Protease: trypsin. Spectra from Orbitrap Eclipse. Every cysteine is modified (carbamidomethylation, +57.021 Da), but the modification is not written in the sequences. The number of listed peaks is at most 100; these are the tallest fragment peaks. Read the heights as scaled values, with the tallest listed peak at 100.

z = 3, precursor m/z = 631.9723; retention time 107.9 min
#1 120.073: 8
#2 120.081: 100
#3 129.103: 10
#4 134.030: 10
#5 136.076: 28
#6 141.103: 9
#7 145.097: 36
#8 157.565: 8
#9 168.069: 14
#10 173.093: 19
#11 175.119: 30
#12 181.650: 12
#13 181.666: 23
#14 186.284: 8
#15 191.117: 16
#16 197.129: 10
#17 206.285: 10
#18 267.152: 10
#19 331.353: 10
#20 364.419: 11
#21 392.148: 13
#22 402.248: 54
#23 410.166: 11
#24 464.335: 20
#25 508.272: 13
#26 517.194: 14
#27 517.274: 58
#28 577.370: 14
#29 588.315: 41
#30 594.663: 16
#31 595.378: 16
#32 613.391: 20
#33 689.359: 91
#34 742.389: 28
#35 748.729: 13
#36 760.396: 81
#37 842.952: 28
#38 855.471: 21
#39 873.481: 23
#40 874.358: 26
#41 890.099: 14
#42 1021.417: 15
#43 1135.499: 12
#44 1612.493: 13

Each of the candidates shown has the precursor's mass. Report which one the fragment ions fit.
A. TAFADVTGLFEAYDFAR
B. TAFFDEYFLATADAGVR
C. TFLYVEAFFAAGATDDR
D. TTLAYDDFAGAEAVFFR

B - TAFFDEYFLATADAGVR.

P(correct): 99%
Interpreted peaks: 120.08 imm. F, 689.36 y(7), 760.40 y(8), 517.27 y(5), 402.25 y(4), 588.32 y(6), 145.10 a(2), 175.12 y(1), 742.39 y(8)-H2O, 136.08 imm. Y, 874.36 b(7), 873.48 y(9), 855.47 y(9)-H2O, 173.09 b(2), 1021.42 b(8), 392.15 internal FDE